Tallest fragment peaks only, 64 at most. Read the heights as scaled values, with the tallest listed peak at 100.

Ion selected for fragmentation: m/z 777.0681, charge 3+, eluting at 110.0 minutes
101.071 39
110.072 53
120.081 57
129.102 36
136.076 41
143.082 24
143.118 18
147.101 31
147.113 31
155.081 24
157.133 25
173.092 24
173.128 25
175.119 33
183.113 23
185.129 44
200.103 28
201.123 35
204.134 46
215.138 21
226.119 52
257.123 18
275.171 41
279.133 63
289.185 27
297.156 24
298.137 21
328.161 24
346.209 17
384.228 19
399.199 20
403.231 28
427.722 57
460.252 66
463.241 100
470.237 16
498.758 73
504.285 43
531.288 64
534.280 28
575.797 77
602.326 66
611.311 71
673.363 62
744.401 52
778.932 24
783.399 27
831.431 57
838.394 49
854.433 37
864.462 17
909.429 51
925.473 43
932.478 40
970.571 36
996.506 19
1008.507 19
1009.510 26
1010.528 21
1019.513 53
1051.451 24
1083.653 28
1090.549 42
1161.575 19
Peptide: LAAQQAAEAAAATAASTSAAAAGGAAGK (almost certain, 99%)
Calculated mass: 2328.1670 Da; Explained intensity: 44%; Backbone bonds with an ion: 21 of 27; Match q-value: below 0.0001; Taxon: Chlamydomonas reinhardtii; Measured neutral mass: 2328.182 Da; Order not shown by the fragments: L1-A2, A3-Q4, Q5-E8, A12-T13
Labelled peaks:
- y8, 602.326
- y6, 460.252
- y7, 531.288
- y9, 673.363
- y11, 831.431
- y13, 1019.513
- y10, 744.401
- y2, 204.134
- b2, 185.129
- b10, 925.473
- y14, 1090.549
- y3, 275.171
- y12, 932.478
- imm. Q, 101.071
- b9, 854.433
- y1-H2O, 129.102
- y1, 147.113
- int AAG, 200.103
- y5, 403.231
- b8, 783.399
- a2, 157.133
- int AQQ, 328.161
- int AAQQ, 399.199
- b4, 384.228
- y15, 1161.575
- b11, 996.506
- int AAGG, 257.123
- y4, 346.209
Likely interfering peptide: VTVDYETQDLSAVAGDDYVAAK (3+, m/z 777.37): b2 201.123, y3 289.185, y8 838.394, y9 909.429, b9 1051.451

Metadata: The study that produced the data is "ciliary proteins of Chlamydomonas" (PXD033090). The sample analysed here came from Chlamydomonas reinhardtii. Conditions of this sample: strain: 21gr (CC-1690, mt+); genotype: wild type; material: cilia. Cleaved with trypsin. For these measurements the instrument was Q Exactive HF and fragmentation was done by HCD.